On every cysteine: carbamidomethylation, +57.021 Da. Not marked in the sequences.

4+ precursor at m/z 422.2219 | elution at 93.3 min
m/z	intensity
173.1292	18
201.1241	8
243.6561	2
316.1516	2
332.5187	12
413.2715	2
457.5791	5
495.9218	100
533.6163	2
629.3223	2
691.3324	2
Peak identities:
243.6561  y4(2+)
332.5187  y8(3+)
629.3223  y10(2+) +FD
457.5791  y11(3+) +I
495.9218  y12(3+) +D
533.6163  y13(3+) +L
201.1241  b2 +SL
316.1516  b3 +D
691.3324  b6 +IFD
173.1292  a2
Best hit: SLDIFDERSHPLTR - fairly high, 90%
Modifications: none
Formula: C73H116N22O24
Calculated monoisotopic mass: 1684.8533 Da
Precursor mass error: +3.1 ppm
Matched intensity: 99%
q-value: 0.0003
Source protein: Cyclin-Y-like protein 1 (Ccnyl1, D3YUJ3)
Protein positions: 167-180
Species: Mus musculus

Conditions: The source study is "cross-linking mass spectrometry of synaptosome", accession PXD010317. The sample was sourced from Mus musculus. Recorded for this sample: run type: fraction series; strain: C57BL/6; material: cerebellum; extract: synaptosome fraction; treatment: DSSO cross-linking; fraction: SCX fraction 19. The proteins were cleaved with trypsin. The measurements used LTQ Orbitrap Elite as the mass spectrometer and CID for fragmentation.